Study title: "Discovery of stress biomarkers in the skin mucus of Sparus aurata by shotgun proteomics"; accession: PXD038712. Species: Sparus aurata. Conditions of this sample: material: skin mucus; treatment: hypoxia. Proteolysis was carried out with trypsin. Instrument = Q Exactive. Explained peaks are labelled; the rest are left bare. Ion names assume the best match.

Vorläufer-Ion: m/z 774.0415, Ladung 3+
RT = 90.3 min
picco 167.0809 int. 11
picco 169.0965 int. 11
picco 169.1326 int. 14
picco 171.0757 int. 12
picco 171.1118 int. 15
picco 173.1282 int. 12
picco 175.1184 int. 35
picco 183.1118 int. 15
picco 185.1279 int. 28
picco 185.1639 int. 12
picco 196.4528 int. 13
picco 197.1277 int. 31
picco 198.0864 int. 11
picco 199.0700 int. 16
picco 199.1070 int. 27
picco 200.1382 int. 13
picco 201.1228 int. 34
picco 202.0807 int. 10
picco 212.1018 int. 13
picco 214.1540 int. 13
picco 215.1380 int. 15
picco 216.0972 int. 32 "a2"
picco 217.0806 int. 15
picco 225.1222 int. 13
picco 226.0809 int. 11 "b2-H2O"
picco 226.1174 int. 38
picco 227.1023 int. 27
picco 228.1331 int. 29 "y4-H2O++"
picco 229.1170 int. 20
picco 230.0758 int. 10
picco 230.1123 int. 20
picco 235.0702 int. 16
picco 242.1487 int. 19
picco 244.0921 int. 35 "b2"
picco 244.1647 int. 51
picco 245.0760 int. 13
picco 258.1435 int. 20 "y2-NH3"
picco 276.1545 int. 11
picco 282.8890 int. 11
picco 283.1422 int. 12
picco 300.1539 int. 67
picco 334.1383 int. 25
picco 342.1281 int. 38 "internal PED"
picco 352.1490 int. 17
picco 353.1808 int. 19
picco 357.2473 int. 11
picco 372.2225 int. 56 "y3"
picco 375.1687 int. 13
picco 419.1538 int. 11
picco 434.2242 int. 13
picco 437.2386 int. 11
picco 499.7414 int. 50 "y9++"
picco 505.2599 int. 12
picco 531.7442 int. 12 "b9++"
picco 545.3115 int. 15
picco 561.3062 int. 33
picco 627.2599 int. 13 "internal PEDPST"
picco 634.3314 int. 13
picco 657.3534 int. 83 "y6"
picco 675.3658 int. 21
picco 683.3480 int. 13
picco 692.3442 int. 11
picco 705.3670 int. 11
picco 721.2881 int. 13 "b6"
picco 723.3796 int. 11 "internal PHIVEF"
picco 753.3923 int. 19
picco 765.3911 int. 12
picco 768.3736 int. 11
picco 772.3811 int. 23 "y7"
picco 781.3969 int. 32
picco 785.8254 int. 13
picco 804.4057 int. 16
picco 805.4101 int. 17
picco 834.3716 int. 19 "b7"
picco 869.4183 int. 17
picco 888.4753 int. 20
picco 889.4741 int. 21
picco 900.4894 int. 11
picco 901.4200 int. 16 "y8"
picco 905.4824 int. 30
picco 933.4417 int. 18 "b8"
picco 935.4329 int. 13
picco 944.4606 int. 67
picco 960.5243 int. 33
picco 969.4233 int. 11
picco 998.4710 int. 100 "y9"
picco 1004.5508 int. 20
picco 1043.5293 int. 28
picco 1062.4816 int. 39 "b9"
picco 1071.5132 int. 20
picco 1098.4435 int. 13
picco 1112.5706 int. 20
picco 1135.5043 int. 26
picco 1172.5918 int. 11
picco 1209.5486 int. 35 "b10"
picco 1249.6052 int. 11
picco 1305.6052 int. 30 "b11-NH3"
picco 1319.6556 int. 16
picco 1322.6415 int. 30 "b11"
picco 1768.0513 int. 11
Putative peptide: NEENPHIVEFLPEDPSTPQK (99%)
PTMs: none
Elemental formula: C102H154N26O36
Monoisotopic mass: 2319.1019 Da
Precursor error: +0.3 ppm
Intensity explained: 33%
Bond coverage: 11 of 19
Protein's organism: Sparus aurata
Neutral mass: 2319.103 Da
Probably co-isolated: TSYIYGIDNENNEEGLASAEK/3 at m/z 773.02, with 276.1545: y2 | 352.1490: b3 | 434.2242: y4 | 505.2599: y5 | 675.3658: y7 | 804.4057: y8